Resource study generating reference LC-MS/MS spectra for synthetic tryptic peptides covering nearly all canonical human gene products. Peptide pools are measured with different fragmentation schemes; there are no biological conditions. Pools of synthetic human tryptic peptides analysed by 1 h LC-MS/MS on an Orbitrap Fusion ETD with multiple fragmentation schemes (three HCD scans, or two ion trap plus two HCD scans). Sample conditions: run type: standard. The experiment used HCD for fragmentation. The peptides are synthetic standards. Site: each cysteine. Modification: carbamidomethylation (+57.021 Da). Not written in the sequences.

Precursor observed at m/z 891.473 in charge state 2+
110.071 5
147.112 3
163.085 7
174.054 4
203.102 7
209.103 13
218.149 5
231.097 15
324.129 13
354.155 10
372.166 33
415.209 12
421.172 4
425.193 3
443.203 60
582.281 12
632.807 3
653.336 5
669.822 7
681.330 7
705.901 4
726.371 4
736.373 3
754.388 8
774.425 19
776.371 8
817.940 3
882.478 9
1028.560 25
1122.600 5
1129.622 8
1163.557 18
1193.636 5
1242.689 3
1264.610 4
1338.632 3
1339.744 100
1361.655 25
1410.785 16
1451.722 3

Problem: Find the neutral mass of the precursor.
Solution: Multiplying (m/z − 1.00728) by 2 gives a neutral mass of 1780.931 Da.

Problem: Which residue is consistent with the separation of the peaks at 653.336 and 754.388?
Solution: Observed difference: 101.052. Matching residue: threonine (T). Residue mass: 101.048.

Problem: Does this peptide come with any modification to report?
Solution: Nope.

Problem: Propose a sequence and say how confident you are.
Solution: FSHAPLTPETQELLAK (0.99)

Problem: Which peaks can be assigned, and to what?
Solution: Imm-H (110.071) | y1 (147.112) | internal-ET-CO (203.102) | internal-HA (209.103) | y2 (218.149) | internal-ET (231.097) | b3-H2O (354.155) | b3 (372.166) | a4 (415.209) | b4-H2O (425.193) | b4 (443.203) | b6 (653.336) | b12^2 (669.822) | y13^2 (705.901) | b13^2 (726.371) | b7-H2O (736.373) | b7 (754.388) | y14^2 (774.425) | y15^2 (817.940) | precursor-H2O^2 (882.478) | y9 (1028.560) | y10 (1129.622) | y11 (1242.689) | b12 (1338.632) | y12 (1339.744) | y13 (1410.785) | b13 (1451.722)

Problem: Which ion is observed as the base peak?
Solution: You are looking at y12 at m/z 1339.744, which corresponds to the last 12 residues (PLTPETQELLAK), charge 1+.